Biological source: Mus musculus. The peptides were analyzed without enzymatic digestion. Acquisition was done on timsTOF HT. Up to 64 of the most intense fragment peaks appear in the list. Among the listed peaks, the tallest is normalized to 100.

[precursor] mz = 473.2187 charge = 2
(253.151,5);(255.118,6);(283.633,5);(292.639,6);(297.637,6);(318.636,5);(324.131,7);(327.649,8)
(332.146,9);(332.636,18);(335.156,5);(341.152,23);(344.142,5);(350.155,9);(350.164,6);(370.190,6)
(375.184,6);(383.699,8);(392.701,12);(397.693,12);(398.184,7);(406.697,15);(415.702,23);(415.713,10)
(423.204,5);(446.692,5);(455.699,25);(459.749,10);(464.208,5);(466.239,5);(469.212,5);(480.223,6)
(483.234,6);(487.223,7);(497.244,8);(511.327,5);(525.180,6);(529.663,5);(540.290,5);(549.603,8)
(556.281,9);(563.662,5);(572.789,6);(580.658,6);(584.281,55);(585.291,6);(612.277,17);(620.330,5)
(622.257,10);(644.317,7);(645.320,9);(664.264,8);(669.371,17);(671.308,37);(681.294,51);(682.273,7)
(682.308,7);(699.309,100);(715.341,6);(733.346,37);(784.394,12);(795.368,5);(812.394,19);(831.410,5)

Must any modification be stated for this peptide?
No reportable modification.

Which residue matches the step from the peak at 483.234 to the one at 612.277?
The gap comes to 129.043. The residue that fits is glutamate (E), residue mass 129.043.

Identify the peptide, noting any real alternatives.
1. DPNRESLD [high]

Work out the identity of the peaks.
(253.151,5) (unassigned);(255.118,6) (unassigned);(283.633,5) (unassigned);(292.639,6) (unassigned);(297.637,6) (b5-H2O(2+));(318.636,5) (unassigned);(324.131,7) (unassigned);(327.649,8) (unassigned)
(332.146,9) (unassigned);(332.636,18) (unassigned);(335.156,5) (unassigned);(341.152,23) (b6-H2O(2+));(344.142,5) (unassigned);(350.155,9) (b6(2+));(350.164,6) (unassigned);(370.190,6) (unassigned)
(375.184,6) (unassigned);(383.699,8) (unassigned);(392.701,12) (unassigned);(397.693,12) (b7-H2O(2+));(398.184,7) (b7-NH3(2+));(406.697,15) (b7(2+));(415.702,23) (y7(2+));(415.713,10) (unassigned)
(423.204,5) (unassigned);(446.692,5) (unassigned);(455.699,25) (unassigned);(459.749,10) (unassigned);(464.208,5) (prec-H2O(2+));(466.239,5) (unassigned);(469.212,5) (unassigned);(480.223,6) (unassigned)
(483.234,6) (b4);(487.223,7) (internal NRES);(497.244,8) (internal PNRE);(511.327,5) (unassigned);(525.180,6) (unassigned);(529.663,5) (unassigned);(540.290,5) (unassigned);(549.603,8) (unassigned)
(556.281,9) (unassigned);(563.662,5) (unassigned);(572.789,6) (unassigned);(580.658,6) (unassigned);(584.281,55) (a5);(585.291,6) (unassigned);(612.277,17) (b5);(620.330,5) (unassigned)
(622.257,10) (unassigned);(644.317,7) (unassigned);(645.320,9) (unassigned);(664.264,8) (unassigned);(669.371,17) (unassigned);(671.308,37) (a6);(681.294,51) (b6-H2O);(682.273,7) (b6-NH3)
(682.308,7) (unassigned);(699.309,100) (b6);(715.341,6) (y6-H2O);(733.346,37) (y6);(784.394,12) (a7);(795.368,5) (b7-NH3);(812.394,19) (b7);(831.410,5) (unassigned)

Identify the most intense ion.
Identity of m/z 699.309: b6 - the first 6 residues (DPNRES), charge 1+.

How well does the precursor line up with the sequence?
Theoretical m/z = 473.2172, thus error = +3.1 ppm.